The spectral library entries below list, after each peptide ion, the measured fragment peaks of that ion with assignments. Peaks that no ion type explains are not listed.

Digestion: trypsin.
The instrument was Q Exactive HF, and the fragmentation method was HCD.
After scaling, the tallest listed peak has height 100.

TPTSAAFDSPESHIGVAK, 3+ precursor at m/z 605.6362
937.508(100) <y9>
469.258(77) <y9 2+>
512.775(70) <y10 2+>
171.112(60) <a2>
199.108(56) <b2>
571.952(51) <y17 3+>
711.417(47) <y7>
129.102(47) <y1-H2O>
758.371(47) <y15 2+>
1139.557(44) <y11>
808.890(36) <y16 2+>
218.150(36) <y2>
679.343(36) <y13 2+>
374.237(35) <y4>
1024.545(35) <y10>
791.361(35) <b8>
147.113(31) <y1>
529.260(28) <b6>
643.822(28) <y12 2+>
714.852(26) <y14 2+>
840.448(26) <y8>
570.289(24) <y11 2+>
487.324(22) <y5>
130.086(21) <y1-NH3>
300.155(18) <b3>
171.077(18) <TS-H2O internal>
263.102(16) <FD internal>
230.113(15) <SAA internal>
356.209(15) <y7 2+>
511.248(15) <b6-H2O>
860.374(15) <b9-H2O>
242.114(15) <TSA-H2O internal>
599.625(15) <prec-H2O 3+>
201.124(14) <y2-NH3>
624.384(14) <y6>
428.215(13) <PTSAA internal>
1286.631(12) <y12>
878.403(12) <b9>
189.087(12) <TS internal>
440.211(11) <b5-H2O>
749.362(11) <y15-H2O 2+>
185.091(11) <SP internal>
334.138(11) <AFD internal>
369.176(11) <b4-H2O>
227.103(11) <PE internal>
181.097(10) <b2-H2O>
244.165(10) <y5 2+>
143.081(10) <AA internal>
749.850(10) <b15 2+>
387.188(10) <b4>
670.344(10) <y13-H2O 2+>
676.328(9) <b7>
331.161(9) <TSAA internal>
260.123(9) <TSA internal>
458.227(9) <b5>
561.779(8) <y11-NH3 2+>
ID confidence: firm